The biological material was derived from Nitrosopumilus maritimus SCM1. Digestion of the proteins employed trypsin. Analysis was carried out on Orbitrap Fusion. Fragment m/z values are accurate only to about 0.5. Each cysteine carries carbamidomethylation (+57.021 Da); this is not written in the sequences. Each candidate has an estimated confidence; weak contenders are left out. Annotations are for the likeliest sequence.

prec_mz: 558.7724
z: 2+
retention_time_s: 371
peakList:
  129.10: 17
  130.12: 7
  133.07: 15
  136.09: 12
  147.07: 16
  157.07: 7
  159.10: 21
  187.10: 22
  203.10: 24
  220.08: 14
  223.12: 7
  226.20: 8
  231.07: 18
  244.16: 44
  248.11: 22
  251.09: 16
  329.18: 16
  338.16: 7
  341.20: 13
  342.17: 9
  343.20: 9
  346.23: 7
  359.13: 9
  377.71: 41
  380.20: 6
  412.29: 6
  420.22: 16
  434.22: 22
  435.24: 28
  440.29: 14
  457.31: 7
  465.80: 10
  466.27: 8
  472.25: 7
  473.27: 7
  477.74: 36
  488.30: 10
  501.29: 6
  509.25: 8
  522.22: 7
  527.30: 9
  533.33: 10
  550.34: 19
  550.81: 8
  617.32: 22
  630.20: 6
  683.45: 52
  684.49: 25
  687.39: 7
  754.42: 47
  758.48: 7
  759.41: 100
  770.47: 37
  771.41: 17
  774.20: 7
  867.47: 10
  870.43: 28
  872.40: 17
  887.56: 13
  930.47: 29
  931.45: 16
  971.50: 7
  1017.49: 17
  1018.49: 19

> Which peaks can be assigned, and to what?
y1-18 129.10
y1 147.07
a2 159.10
b2 187.10
y2-18 226.20
y2 244.16
b3-18 329.18
y3 343.20
b4 434.22
y4-17 440.29
y4 457.31
y8^2 465.80
y9^2 509.25
y6 683.45
y6 isotope 684.49
y7 770.47
y7 isotope 771.41
b7 774.20
y8 930.47
y8 isotope 931.45
y9 1017.49

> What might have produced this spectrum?
VSCSPENVPK, 99%